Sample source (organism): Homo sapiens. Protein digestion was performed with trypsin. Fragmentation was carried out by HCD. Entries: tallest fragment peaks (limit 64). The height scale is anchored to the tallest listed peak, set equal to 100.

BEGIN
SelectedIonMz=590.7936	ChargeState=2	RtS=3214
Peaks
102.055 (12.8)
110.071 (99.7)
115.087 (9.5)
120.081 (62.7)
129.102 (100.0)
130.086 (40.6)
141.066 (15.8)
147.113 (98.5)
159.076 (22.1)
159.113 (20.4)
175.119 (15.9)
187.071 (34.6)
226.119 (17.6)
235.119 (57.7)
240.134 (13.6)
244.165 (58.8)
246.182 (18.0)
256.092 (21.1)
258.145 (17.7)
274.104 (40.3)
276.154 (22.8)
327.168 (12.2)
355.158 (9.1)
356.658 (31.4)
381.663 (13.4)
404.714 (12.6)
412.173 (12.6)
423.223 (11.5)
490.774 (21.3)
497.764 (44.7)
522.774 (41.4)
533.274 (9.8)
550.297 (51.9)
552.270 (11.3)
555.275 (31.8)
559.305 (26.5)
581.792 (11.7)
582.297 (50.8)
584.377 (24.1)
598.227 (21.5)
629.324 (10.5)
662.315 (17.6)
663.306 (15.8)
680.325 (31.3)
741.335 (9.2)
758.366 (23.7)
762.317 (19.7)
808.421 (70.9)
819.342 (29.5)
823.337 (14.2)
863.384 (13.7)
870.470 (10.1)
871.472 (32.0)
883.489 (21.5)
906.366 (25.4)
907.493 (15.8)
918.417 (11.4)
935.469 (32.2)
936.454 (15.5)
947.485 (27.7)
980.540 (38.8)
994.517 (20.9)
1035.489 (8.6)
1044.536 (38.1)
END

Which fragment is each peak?
- y1-H2O, 129.102
- y1, 147.113
- y6, 808.421
- F immonium, 120.081
- y8^2, 497.764
- y1-NH3, 130.086
- b3, 274.104
- b2, 187.071
- y9^2, 555.275
- y5, 680.325
- b7, 758.366
- y2, 276.154
- a2, 159.076
- b3-H2O, 256.092
- y8, 994.517
- y2-H2O, 258.145
- y5-H2O, 662.315
- y7, 907.493
- y5-NH3, 663.306
- E immonium, 102.055
- y6^2, 404.714
- precursor-H2O^2, 581.792
- y3, 423.223
- y4, 552.270
- b6, 629.324
- internal KQEF, 533.274
- b7-NH3, 741.335
- b4-H2O, 355.158

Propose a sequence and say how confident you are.
  AN[+0.9840]SVKQEFEK	99%
Probable second peptide in the scan: HPSEM[+15.9949]PQLVK (2+), giving b2 235.119, y2 246.182, y5 584.377, b5 598.227, b7 823.337, y8 947.485, b9 1035.489, y9 1044.536